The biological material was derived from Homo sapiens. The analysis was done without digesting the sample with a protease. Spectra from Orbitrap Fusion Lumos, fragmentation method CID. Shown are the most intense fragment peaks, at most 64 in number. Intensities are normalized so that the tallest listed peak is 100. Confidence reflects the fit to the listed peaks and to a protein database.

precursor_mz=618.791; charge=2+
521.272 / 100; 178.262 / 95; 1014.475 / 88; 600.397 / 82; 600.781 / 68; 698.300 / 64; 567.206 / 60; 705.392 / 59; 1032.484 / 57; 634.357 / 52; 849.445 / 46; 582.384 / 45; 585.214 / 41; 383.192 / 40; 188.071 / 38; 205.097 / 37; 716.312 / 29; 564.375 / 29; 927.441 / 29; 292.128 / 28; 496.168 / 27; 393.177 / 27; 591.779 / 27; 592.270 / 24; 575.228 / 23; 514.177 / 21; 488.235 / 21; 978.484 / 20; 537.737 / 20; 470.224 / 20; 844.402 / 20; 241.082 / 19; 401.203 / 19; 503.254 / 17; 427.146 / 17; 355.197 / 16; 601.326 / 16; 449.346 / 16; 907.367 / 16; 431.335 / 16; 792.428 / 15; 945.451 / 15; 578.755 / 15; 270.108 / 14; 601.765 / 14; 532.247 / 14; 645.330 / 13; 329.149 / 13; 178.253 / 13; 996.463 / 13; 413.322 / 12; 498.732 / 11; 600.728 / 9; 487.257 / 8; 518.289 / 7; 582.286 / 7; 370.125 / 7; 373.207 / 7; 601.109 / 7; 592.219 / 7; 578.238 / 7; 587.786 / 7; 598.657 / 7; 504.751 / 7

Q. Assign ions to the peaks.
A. 205.097 (y1), 241.082 (b2-H2O), 292.128 (y2), 370.125 (b3-H2O), 393.177 (y3), 427.146 (b4-H2O), 514.177 (b5-H2O), 521.272 (y4), 585.214 (b6-H2O), 634.357 (y5), 698.300 (b7-H2O), 705.392 (y6), 716.312 (b7), 792.428 (y7), 844.402 (b8), 849.445 (y8), 927.441 (b9-H2O), 945.451 (b9), 978.484 (y9), 1014.475 (b10-H2O), 1032.484 (b10)

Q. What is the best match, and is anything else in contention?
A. {"EEEGSALKTSW": "confident"}

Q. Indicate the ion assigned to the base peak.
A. Peak at m/z 521.272, assigned y4: the last 4 residues (KTSW), charge 1+.

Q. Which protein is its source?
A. Nestin (NES, P48681), residues 1581 to 1591.